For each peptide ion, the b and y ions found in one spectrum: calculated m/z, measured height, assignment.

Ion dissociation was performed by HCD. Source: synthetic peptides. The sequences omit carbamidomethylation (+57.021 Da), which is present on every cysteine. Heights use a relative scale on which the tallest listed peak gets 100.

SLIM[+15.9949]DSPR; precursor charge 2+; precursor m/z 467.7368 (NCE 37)
(359.204,100) = y3
(621.266,84) = y5
(474.231,62) = y4
(201.123,61) = b2
(734.350,32) = y6
(272.172,20) = y2
(175.119,17) = y1
(367.679,11) = y6^2+
(314.207,6) = b3
(311.137,5) = y5^2+

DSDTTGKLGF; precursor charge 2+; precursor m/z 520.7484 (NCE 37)
(521.308,100) = y5
(166.086,84) = y1
(203.066,84) = b2
(622.356,73) = y6
(223.108,46) = y2
(464.287,39) = y4
(723.404,32) = y7
(318.093,29) = b3
(336.192,21) = y3
(419.141,16) = b4
(838.430,15) = y8
(818.389,6) = b8
(311.682,5) = y6^2+
(875.411,4) = b9
(520.189,2) = b5

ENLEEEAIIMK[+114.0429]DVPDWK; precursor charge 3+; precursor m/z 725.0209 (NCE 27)
(545.272,100) = y4
(333.192,40) = y2
(566.776,39) = y8^2+
(1132.546,39) = y8
(759.367,38) = y6
(623.318,33) = y9^2+
(244.093,32) = b2
(1245.630,29) = y9
(1001.505,28) = y7
(908.943,26) = y14^2+
(844.422,25) = y13^2+
(644.340,24) = y5
(501.256,22) = y7^2+
(965.485,17) = y15^2+
(715.379,15) = y11^2+
(779.900,14) = y12^2+
(147.113,12) = y1
(863.422,10) = b14^2+
(679.860,9) = y10^2+
(357.177,8) = b3
(1358.714,8) = y10
(815.342,7) = b7
(928.426,7) = b8
(448.219,6) = y3
(1022.506,4) = y16^2+
(1041.510,4) = b9
(1429.751,4) = y11
(486.219,3) = b4

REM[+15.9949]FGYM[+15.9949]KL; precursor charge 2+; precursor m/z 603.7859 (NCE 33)
(800.340,100) = b6
(947.375,61) = b7
(260.197,59) = y2
(637.276,49) = b5
(319.142,14) = b5^2+
(433.186,12) = b3
(407.232,11) = y3
(580.255,9) = b4
(286.151,5) = b2
(400.673,4) = b6^2+
(132.102,3) = y1
(290.631,3) = b4^2+
(538.239,2) = b8^2+
(627.317,2) = y5
(774.385,2) = y6
(1075.470,2) = b8
(570.296,1) = y4